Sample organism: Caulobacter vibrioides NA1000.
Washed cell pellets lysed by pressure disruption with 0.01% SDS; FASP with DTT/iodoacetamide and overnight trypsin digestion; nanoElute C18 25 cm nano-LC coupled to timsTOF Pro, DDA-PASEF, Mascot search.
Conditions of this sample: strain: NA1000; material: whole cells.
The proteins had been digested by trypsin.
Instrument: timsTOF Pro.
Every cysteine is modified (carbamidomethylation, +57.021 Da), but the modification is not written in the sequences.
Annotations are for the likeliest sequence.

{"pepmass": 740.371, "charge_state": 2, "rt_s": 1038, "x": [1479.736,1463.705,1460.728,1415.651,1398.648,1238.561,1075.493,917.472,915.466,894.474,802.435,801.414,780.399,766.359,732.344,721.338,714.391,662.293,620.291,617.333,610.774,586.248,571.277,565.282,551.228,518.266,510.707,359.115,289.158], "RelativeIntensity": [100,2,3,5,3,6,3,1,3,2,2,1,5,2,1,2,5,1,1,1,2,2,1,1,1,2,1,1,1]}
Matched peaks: 289.158 = y2 +NR | 518.266 = y4 +TQ | 617.333 = y5 +V | 714.391 = y6 +P | 801.414 = y7 +S | 915.466 = y8 +N | 1075.493 = y9 +C | 1238.561 = y10 +Y | 565.282 = b4 | 766.359 = b6 +NS | 610.774 = y10-H2O(2+) | 662.293 = b5-NH3 | 1479.736 = precursor
Likeliest peptide: KIYCNSPVTQNR - 0.99
PTMs: only the fixed ones; Elemental formula: C62H102N20O20S; Monoisotopic mass: 1478.7300 Da; Explained intensity: 80%; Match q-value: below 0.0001; Protein: Glycosyltransferase (CCNA_01066, A0A0H3C6E6); Position in protein: 132-143; Protein's organism: Caulobacter vibrioides; Order not fixed by the main ion series: K1-I2, T9-Q10, N11-R12